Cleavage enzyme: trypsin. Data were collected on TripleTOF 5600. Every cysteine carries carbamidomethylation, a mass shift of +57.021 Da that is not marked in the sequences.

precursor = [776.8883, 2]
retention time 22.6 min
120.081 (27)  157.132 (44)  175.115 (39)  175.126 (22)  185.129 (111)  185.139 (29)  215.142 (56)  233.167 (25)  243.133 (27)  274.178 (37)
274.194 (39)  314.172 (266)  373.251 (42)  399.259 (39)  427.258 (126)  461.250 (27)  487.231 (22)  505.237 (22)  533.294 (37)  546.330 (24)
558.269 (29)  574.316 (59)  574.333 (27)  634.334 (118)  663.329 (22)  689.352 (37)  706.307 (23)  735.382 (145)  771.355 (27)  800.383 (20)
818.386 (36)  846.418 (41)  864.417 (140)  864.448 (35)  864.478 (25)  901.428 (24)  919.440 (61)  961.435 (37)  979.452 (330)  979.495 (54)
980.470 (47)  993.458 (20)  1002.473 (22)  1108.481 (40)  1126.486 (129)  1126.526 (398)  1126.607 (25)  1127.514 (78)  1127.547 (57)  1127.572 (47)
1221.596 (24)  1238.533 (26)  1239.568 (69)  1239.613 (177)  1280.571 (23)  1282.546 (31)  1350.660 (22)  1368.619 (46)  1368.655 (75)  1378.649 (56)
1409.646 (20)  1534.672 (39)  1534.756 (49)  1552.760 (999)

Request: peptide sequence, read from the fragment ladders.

The neutral mass calculated from the precursor m/z 776.8883 and charge 2+ is 1551.762 Da.

y ions: C-terminus first, starting mass water plus a proton (19.018):
y? 373.251: +354.233 = an open gap
y? 533.294: +160.043 = C(+57.02)
y? 634.334: +101.040 = T
y? 735.382: +101.048 = T
y? 864.417: +129.035 = E
y? 979.452: +115.035 = D
y? 1126.526: +147.074 = F
y? 1239.613: +113.087 = L/I
y? 1368.655: +129.042 = E
The last y ion falls 184.11 short of MH+, which corresponds to a gap that could be A + L/I

The b ladder begins at 1.007 (a proton) and is read from the N-terminus:
b2 185.129: +184.122 = a gap that could be A + L/I
b3 314.172: +129.043 = E
b4 427.258: +113.086 = L/I
b5 574.316: +147.058 = F
b6 689.352: +115.036 = D
b7 818.386: +129.034 = E
b8 919.440: +101.054 = T
b? 1378.649: +459.209 = an open gap
Step from the final b ion to the whole peptide (MH+ - H2O): 156.11 = R

Given the precursor mass, the b ion at 1378.649 and the y ion at 373.251 break bonds that are 198.12 apart: perhaps V + V

These steps get as far as <184.122>ELFDETTC<198.12>R, leaving the gaps open. Read L as L or I.

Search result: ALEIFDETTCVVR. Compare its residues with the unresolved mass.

Gap 184.122 -> AL (184.121)
Gap 198.12 -> VV (198.137)
The whole peptide comes to 1551.760 Da, against 1551.762 measured.

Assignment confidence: near certain, 99%
Peak assignments: 120.08 [immonium F], 157.13 [a2], 185.13 [b2], 243.13 [internal-LE], 314.17 [b3], 373.25 [y3], 399.26 [a4], 427.26 [b4], 533.29 [y4], 546.33 [a5], 574.32 [b5], 634.33 [y5], 689.35 [b6], 735.38 [y6], 800.38 [b7-H2O], 818.39 [b7], 846.42 [y7-H2O], 864.42 [y7], 901.43 [b8-H2O], 919.44 [b8], 961.44 [y8-H2O], 979.45 [y8], 1002.47 [b9-H2O], 1126.53 [y9], 1221.60 [y10-H2O], 1239.61 [y10], 1350.66 [y11-H2O], 1368.66 [y11], 1378.65 [b12], 1552.76 [prec]